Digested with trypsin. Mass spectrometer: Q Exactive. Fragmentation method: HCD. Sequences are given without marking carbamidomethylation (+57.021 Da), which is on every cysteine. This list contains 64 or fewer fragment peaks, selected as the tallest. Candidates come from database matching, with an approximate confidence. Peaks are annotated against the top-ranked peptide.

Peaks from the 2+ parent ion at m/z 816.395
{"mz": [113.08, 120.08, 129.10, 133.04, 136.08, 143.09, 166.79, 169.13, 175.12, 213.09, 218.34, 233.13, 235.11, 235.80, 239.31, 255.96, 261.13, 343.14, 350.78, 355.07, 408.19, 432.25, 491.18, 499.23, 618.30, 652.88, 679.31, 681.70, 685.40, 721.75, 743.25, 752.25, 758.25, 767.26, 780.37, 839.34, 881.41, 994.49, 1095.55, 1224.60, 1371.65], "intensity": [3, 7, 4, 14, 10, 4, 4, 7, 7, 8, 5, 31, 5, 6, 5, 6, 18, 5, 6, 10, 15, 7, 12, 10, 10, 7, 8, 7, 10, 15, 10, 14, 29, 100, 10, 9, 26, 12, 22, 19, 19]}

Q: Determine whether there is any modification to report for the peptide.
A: Yes, report oxidation on M1.

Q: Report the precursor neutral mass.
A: That works out to 1630.775 Da: (m/z − 1.00728) × 2.

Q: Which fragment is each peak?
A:
Imm-F: 120.08
Imm-C(cam): 133.04
y1: 175.12
a2: 233.13
b2: 261.13
b3: 408.19
y7: 780.37
y8: 881.41
y9: 994.49
y10: 1095.55
y11: 1224.60
y12: 1371.65

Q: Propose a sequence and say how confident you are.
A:
* M[Oxidation]LFETLTCSSGTLR, near certain, 99%

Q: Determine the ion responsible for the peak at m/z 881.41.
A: The ion y8 accounts for m/z 881.41: the last 8 residues (TCSSGTLR), charge 1+.

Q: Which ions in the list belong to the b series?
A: b2 and b3.

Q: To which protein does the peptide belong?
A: NACHT, LRR and PYD domains-containing protein 2 (NLRP2, Q9NX02), residues 1001 to 1014.

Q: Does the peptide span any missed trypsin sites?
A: There are none.